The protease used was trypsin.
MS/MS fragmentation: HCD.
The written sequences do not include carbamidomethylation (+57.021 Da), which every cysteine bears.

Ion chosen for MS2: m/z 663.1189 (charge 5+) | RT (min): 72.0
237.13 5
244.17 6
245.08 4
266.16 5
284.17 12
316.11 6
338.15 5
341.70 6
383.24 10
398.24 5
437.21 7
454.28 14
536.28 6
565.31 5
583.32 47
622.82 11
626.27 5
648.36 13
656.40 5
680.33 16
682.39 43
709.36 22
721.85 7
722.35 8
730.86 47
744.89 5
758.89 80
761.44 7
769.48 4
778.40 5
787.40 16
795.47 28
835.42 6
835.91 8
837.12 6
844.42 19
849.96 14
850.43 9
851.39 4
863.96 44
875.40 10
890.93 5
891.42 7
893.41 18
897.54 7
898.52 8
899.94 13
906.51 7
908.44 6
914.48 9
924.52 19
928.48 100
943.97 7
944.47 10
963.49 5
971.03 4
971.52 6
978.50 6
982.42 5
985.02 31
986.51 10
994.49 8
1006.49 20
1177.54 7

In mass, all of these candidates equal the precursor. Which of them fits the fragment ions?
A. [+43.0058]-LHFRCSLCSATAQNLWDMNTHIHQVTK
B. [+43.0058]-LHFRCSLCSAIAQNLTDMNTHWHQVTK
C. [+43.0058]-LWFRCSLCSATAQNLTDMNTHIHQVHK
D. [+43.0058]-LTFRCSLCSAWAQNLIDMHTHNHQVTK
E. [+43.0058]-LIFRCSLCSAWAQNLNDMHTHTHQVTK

Pick C, [+43.0058]-LWFRCSLCSATAQNLTDMNTHIHQVHK.

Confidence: almost certain
Fragment assignments: 730.86: y12++; 1006.49: b7; 844.42: y14++; 893.41: b6; 680.33: y11++; 787.40: y13++; 899.94: y15-NH3++; 648.36: y5; 284.17: y2; 622.82: y10++; 875.40: b6-H2O; 383.24: y3; 944.47: y16++ iso1; 835.91: y14-NH3++; 722.35: y12-H2O++ iso1; 994.49: y17++; 721.85: y12-H2O++; 943.97: y16++; 761.44: y6; 835.42: y14-H2O++; 908.44: y15++; 978.50: a7; 266.16: y2-H2O